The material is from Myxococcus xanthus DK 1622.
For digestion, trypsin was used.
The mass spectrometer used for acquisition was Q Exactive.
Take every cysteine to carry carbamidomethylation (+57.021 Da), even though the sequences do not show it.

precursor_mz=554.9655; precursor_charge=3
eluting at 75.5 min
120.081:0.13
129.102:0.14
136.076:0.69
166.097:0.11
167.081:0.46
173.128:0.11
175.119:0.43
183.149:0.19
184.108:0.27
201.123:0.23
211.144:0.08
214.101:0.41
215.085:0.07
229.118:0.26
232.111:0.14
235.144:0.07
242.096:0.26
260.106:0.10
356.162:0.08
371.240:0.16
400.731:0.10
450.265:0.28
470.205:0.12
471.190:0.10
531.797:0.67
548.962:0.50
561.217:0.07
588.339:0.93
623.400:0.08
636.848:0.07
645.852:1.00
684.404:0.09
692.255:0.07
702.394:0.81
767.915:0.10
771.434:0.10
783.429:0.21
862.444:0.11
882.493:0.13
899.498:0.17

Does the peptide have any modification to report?
The answer is no.

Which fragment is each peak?
imm(Y) 136.076; y(1) 175.119; int(LD-CO) 201.123; int(LD) 229.118; a(2) 232.111; b(2)-H2O 242.096; b(2) 260.106; b(3)-NH3 356.162; y(3) 371.240; y(6)^2+ 400.731; y(7)^2+ 450.265; b(4)-H2O 470.205; b(4)-NH3 471.190; y(8)^2+ 531.797; prec-H2O^3+ 548.962; y(9)^2+ 588.339; y(5)-NH3 623.400; y(10)-H2O^2+ 636.848; y(10)^2+ 645.852; y(11)^2+ 702.394; y(12)^2+ 767.915; y(6)-NH3 783.429; y(7)-NH3 882.493

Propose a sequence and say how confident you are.
QMLDLYVCLRPVR
Assignment confidence: very strong, 99%

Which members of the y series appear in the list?
y1, y3, y6, y7, y8, y9, y10, y11 and y12.